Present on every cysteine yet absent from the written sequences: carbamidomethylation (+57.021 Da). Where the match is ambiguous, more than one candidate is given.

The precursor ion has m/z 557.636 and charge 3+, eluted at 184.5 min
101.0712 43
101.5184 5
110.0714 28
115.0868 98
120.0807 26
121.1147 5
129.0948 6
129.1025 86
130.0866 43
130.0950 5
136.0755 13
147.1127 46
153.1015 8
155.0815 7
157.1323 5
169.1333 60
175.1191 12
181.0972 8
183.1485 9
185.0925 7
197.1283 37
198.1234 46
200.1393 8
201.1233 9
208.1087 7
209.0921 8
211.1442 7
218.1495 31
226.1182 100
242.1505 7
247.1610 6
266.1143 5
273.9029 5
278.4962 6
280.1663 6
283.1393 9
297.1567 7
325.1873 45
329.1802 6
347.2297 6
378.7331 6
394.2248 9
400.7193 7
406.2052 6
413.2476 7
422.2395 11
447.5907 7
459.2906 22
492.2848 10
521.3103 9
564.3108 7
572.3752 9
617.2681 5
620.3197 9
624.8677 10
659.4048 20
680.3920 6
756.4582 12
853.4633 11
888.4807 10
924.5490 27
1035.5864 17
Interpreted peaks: 147.11 is y1, 218.15 is y2, 459.29 is y4, 572.38 is y5, 659.40 is y6, 756.46 is y7, 378.73 is y7^2+, 197.13 is b2, 325.19 is b3, 422.24 is b4, 521.31 is b5, 129.10 is y1-H2O, 130.09 is y1-NH3, 200.14 is y2-H2O, 201.12 is y2-NH3, 329.18 is y3-NH3, 413.25 is y8-H3PO4^2+, 924.55 is y9-H3PO4, 624.87 is y12-H3PO4^2+, 169.13 is a2, 101.07 is immonium Q
Ranking:
- VPQPVQVS[Phospho]PSLLQAK - 99%
Formula: C72H124N19O24P
Theoretical neutral mass: 1669.8804 Da
Explained intensity: 49%
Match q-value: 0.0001
Organism: Homo sapiens

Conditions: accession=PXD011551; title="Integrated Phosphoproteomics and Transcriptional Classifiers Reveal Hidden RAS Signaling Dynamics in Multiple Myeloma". Species sampled: Homo sapiens. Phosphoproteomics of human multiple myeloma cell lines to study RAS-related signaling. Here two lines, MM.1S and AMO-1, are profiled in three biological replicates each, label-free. Sample details: health: multiple myeloma; strain: MM.1S; extract: phosphopeptide enrichment (Fe3+-IMAC). For digestion, trypsin was used. Acquisition details: instrument Q Exactive Plus, fragmentation HCD.